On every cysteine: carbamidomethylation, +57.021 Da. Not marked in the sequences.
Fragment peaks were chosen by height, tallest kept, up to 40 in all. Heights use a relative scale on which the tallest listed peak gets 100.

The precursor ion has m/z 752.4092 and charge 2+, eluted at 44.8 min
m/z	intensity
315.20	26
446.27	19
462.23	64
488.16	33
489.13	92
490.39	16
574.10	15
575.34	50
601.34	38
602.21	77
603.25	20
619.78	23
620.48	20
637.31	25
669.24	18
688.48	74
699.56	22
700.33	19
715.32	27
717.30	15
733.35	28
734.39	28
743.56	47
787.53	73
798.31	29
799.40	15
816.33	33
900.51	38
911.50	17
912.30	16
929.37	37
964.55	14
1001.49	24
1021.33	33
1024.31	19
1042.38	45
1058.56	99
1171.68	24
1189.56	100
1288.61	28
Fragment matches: y4 at 462.23 | y5 +L at 575.34 | y6 +L at 688.48 | y7 +V at 787.53 | y8 +L at 900.51 | y9 +T at 1001.49 | y10 +G at 1058.56 | y11 +M at 1189.56 | y12 +V at 1288.61 | b3 +TNV at 315.20 | b4 +M at 446.27 | b7 +GTL at 717.30 | b8 +V at 816.33 | b9 +L at 929.37 | b10 +L at 1042.38 | y11-H2O at 1171.68 | b8-H2O at 798.31 | b9-H2O at 911.50 | precursor-H2O++ at 743.56
Putative IDs:
1) TNVMGTLVLLDEAK, probability 0.99
Mods: none | Formula: C65H114N16O22S | Calculated monoisotopic mass: 1502.8014 Da | Error: +1.6 ppm | Bonds covered: 9 of 13 | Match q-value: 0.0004 | Precursor neutral mass: 1502.804 Da | Residues whose order the peaks leave open: T1-N2, D11-K14

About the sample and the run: Species listed for the study: Acetobacterium wieringae and Anaerotignum neopropionicum DSM 3847. The proteins were cleaved with trypsin. Instrument: LTQ Orbitrap; fragmentation: CID. Low-resolution MS/MS; allow 0.5 m/z on fragment masses.